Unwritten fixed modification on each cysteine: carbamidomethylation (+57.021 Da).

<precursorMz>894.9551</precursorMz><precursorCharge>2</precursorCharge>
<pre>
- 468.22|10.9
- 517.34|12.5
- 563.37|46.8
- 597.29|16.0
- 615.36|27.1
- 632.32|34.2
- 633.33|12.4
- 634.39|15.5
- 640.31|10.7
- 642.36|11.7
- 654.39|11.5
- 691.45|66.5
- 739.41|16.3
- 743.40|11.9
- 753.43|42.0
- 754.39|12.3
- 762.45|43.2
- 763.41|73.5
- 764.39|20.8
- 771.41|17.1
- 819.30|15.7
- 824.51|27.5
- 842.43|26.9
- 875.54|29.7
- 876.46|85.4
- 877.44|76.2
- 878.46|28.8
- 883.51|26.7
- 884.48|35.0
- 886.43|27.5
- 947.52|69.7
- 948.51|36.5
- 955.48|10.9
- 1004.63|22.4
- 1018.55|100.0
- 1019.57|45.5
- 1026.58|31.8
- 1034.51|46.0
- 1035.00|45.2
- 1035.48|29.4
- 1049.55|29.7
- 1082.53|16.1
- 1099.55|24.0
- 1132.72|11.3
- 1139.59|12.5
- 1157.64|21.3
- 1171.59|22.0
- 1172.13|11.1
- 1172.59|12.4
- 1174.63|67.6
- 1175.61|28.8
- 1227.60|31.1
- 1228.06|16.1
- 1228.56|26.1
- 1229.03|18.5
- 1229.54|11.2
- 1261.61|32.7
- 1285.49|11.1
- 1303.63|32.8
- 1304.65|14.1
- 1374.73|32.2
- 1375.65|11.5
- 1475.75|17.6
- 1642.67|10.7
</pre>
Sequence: EALTAEGVAAIMDELQK
Reliability: almost certain
Not ruled out: none in contention
Modified residues: none; Formula: C76H129N19O28S; Matched intensity: 52%; Cleavages seen: 10 of 16; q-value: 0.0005; Protein: Septum site-determining protein MinD (BAE27_15065, A0A1E7YJ21); Location: 95-111; Precursor neutral mass: 1787.896 Da; Order not shown by the fragments: E1-L3, G7-V8, E14-K17
Explained peaks: 1018.55 is y(9), 876.46 is y(7), 763.41 is y(6), 947.52 is y(8), 1174.63 is y(11), 1019.57 is y(9) isotope, 753.43 is b(8)-H2O, 948.51 is y(8) isotope, 632.32 is y(5), 1303.63 is y(12), 1374.73 is y(13), 1026.58 is b(11), 1175.61 is y(11) isotope, 824.51 is b(9)-H2O, 615.36 is b(6), 842.43 is b(9), 1157.64 is b(12), 764.39 is y(6) isotope, 1475.75 is y(14), 771.41 is b(8), 597.29 is b(6)-H2O, 1304.65 is y(12) isotope, 517.34 is y(4), 1139.59 is b(12)-H2O, 633.33 is y(5) isotope, 754.39 is b(8)-H2O isotope, 743.40 is a(8), 654.39 is b(7)-H2O, 1375.65 is y(13) isotope, 468.22 is b(5)-H2O

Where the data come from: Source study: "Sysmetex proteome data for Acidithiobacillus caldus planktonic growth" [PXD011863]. The sample analysed here came from Acidithiobacillus caldus. Sample conditions: material: planktonic cells. Digest: trypsin. Acquisition instrument: LTQ Orbitrap Elite. Expect fragment mass errors of up to 0.5 m/z.